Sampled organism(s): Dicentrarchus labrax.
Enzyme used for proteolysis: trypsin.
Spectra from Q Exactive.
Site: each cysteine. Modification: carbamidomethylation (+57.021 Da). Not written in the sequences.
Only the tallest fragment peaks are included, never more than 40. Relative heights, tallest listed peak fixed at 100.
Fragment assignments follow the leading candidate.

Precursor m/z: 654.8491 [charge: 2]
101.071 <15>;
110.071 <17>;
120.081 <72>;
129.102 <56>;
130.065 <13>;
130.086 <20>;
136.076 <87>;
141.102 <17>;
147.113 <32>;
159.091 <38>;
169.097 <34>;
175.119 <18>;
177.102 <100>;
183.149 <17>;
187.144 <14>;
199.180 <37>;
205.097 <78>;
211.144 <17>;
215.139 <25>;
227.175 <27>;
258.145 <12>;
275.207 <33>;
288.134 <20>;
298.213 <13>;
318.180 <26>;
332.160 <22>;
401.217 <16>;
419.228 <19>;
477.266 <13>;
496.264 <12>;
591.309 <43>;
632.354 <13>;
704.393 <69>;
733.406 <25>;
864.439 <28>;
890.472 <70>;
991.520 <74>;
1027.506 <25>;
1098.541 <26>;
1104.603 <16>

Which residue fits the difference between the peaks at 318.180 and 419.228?
Subtraction gives 101.048, which matches the residue mass of threonine (T) (101.048).

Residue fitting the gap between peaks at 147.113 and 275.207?
Subtraction gives 128.094, which matches the residue mass of lysine (K) (128.095).

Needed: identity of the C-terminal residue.
K, lysine.

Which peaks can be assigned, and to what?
{"y1 +K": 147.113, "y2 +K": 275.207, "y4 +SD": 477.266, "y5 +N": 591.309, "y6 +L": 704.393, "y7 +W": 890.472, "y8 +T": 991.520, "y8++": 496.264, "y9 +L": 1104.603, "b2 +GF": 205.097, "b3 +L": 318.180, "b4 +T": 419.228, "y1-H2O": 129.102, "y1-NH3": 130.086, "b4-H2O": 401.217, "a2": 177.102, "int. LT-CO": 187.144, "int. LT": 215.139, "int. TW": 288.134, "F immonium": 120.081, "W immonium": 159.091}

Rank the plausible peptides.
1) GFLTWLNSDKK (0.99)

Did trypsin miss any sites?
1, namely after K10.

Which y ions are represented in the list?
y1, y2, y4, y5, y6, y7, y8 and y9.

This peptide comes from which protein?
Ezrin a (ezra, A0A8C4NRF9), residues 79 to 89.

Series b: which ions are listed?
b2, b3 and b4.